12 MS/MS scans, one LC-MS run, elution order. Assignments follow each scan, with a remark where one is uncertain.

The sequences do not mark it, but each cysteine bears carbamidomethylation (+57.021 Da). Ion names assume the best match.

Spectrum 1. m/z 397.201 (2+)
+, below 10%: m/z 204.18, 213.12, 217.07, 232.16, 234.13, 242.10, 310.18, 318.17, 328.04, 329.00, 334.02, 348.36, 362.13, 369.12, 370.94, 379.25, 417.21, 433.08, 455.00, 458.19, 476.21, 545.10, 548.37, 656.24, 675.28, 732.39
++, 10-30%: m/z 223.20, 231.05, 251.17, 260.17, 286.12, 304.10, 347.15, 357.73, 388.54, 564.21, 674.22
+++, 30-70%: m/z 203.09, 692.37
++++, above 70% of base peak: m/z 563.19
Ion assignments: y2 260.17, y3 347.15, y4 476.21, y5 563.19, y6 692.37, b2 231.05, b3 318.17, y2-H2O 242.10, y4-H2O 458.19, y6-H2O 674.22, b2-H2O 213.12, a2 203.09, y5 M+1 564.21
First choice: TESESLK (0.95)
Bonds covered: 5 of 6

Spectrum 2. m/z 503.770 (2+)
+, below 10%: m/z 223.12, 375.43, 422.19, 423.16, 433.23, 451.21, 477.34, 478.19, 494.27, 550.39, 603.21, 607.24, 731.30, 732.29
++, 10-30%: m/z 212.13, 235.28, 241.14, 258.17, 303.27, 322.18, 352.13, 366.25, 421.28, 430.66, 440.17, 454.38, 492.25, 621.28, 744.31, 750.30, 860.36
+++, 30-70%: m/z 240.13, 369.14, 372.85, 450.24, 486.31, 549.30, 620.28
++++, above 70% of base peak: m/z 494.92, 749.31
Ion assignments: y2 303.27, y3 450.24, y4 549.30, y5 620.28, y6 749.31, y6++ 375.43, b2 258.17, b7 860.36, y3-NH3 433.23, y6-H2O 731.30, y6-NH3 732.29, b2-H2O 240.13, b3-H2O 369.14, b4-H2O 440.17, precursor-H2O++ 494.92, y3 M+1 451.21, y4 M+1 550.39, y5 M+1 621.28, y6 M+1 750.30
First choice: EQEAVFRK (0.95)
Bonds covered: 6 of 7

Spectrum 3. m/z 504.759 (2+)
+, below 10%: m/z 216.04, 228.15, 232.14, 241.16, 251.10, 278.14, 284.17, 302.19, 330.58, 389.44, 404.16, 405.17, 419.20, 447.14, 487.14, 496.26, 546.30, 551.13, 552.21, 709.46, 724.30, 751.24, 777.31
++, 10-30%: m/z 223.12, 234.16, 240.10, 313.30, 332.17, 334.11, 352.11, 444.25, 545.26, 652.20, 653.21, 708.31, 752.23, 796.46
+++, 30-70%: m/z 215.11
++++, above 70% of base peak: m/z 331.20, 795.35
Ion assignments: y2 232.14, y4 404.16, y5 551.13, y6 652.20, y7 751.24, b8 777.31, y2-NH3 215.11, b3-H2O 240.10
First choice: GTVVTFGDGR (0.85)
Bonds covered: 5 of 9

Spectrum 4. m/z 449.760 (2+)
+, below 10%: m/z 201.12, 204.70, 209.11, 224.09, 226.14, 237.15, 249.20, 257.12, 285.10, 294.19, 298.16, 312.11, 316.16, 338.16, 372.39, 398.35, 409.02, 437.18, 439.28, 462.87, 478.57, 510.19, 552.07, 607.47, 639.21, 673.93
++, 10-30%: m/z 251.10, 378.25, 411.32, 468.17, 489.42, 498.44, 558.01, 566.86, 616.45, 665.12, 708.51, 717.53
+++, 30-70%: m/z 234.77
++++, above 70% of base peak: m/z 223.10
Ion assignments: no assignments
First choice: unidentified

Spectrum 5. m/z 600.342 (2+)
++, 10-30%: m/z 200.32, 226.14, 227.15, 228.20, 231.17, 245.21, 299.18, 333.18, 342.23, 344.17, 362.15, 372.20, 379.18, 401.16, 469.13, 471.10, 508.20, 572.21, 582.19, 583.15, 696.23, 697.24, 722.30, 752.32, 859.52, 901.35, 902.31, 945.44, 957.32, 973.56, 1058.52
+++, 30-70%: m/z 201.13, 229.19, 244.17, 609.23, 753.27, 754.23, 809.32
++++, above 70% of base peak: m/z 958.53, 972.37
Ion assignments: no assignments
First choice: not identified

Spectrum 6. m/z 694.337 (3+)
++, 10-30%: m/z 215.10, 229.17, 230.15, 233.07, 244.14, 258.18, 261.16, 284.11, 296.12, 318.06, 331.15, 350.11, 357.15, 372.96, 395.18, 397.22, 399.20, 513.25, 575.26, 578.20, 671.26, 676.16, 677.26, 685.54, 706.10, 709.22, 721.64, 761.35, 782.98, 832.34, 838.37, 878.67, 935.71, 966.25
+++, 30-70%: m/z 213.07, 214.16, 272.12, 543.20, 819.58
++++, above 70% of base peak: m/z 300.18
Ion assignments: no assignments
First choice: no peptide assigned

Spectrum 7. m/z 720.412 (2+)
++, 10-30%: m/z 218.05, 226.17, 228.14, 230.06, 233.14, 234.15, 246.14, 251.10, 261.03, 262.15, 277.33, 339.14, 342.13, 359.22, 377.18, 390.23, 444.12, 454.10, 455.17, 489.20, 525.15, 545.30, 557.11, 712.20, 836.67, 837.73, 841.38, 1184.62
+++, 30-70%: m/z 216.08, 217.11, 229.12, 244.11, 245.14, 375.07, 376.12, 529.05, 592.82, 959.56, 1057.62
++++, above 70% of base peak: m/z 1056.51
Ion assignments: y2 246.14, y3 359.22, b2 226.17, b3 339.14, b4 454.10, b5 525.15, y2-H2O 228.14, y2-NH3 229.12, y3-NH3 342.13
First choice: (-17.03)-QNLDALKDSLLVK (0.40)

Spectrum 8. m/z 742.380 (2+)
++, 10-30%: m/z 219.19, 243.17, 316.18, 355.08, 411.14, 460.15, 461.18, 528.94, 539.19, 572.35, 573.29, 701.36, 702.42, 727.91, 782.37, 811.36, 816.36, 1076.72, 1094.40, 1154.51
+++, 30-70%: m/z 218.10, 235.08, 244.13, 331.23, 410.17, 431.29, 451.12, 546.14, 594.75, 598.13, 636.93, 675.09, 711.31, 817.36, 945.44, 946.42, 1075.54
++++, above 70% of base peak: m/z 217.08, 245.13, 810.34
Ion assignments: no assignments
First choice: none found

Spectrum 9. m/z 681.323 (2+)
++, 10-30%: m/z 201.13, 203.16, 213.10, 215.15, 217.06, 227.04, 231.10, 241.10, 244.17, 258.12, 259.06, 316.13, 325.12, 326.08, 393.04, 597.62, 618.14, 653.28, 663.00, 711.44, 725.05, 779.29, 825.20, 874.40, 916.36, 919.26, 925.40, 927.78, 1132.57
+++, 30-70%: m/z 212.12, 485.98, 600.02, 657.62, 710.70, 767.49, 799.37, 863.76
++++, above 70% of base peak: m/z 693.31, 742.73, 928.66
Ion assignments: no assignments
First choice: no reliable match

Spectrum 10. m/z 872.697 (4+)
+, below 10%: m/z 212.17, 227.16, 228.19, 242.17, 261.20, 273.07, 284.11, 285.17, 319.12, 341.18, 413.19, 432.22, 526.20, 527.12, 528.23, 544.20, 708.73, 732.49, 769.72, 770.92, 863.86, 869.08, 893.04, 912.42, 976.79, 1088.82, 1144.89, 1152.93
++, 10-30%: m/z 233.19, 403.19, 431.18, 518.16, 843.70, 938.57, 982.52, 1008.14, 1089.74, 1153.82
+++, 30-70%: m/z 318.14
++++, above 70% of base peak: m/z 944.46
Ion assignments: y4 518.16, y6 732.49, y19++ 1152.93, y24+++ 944.46, y25+++ 982.52, b3 318.14, b4 431.18, b5 544.20, b4-H2O 413.19, b5-H2O 526.20, a4 403.19
First choice: GLFIINPEGELQYQTVFHNNIGRDVDETLR (0.90)
Bonds covered: 7 of 29

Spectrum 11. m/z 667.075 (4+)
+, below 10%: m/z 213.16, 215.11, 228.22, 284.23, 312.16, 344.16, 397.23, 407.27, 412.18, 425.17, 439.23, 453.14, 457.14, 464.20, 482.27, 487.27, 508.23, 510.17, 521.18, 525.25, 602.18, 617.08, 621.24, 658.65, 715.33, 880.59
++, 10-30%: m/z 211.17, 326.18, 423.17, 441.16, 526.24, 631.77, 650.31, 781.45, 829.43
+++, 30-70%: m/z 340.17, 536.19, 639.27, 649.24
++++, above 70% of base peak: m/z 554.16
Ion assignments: no assignments
First choice: none found

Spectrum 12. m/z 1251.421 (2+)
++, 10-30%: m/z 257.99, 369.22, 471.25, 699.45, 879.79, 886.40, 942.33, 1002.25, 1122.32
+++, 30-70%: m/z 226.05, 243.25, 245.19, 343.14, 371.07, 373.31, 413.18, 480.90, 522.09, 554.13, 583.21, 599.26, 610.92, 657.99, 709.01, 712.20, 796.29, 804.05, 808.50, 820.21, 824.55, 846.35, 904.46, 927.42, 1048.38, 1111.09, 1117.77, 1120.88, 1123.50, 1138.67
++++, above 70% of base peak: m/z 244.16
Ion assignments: no assignments
First choice: not identified

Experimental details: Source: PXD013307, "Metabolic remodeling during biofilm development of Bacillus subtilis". Biological source: Bacillus subtilis subsp. subtilis NCIB 3610 = ATCC 6051 = DSM 10. The proteins underwent trypsin digestion. The fragments were produced by HCD. Low-resolution MS/MS; allow 0.5 m/z on fragment masses.